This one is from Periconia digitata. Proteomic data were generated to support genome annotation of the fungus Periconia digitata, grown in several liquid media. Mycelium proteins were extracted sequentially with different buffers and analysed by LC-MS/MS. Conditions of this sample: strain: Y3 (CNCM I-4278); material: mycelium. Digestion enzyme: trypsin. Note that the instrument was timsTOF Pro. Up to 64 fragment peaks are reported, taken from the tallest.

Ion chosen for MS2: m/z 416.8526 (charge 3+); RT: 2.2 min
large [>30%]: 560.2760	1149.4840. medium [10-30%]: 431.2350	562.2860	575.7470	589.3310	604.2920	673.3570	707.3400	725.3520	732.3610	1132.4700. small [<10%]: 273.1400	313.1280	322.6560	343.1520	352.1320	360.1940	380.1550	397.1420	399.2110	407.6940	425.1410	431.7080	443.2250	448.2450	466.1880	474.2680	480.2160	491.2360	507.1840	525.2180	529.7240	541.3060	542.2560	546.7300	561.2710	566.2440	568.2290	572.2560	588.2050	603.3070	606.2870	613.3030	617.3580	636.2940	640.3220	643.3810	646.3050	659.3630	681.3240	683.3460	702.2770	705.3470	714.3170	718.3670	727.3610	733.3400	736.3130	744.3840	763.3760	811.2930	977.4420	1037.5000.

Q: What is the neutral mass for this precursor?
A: Subtract 1.00728 from the m/z and multiply the result by 3: 1247.536 Da.

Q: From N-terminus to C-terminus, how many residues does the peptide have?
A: The peptide is 11 residues long.

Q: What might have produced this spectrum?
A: VGDDHYNTATR
Confidence: high, 99%

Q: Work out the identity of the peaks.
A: 448.2450 (y4), 562.2860 (y5), 725.3520 (y6), 431.7080 (y7^2), 977.4420 (y8), 546.7300 (y9^2), 1149.4840 (y10), 273.1400 (y5-NH3^2), 707.3400 (y6-H2O), 480.2160 (y8-H2O^2), 1132.4700 (y10-NH3), 566.2440 (y10-H2O^2), 425.1410 (internal-GDDH)

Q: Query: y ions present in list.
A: y4, y5, y6, y7, y8, y9 and y10.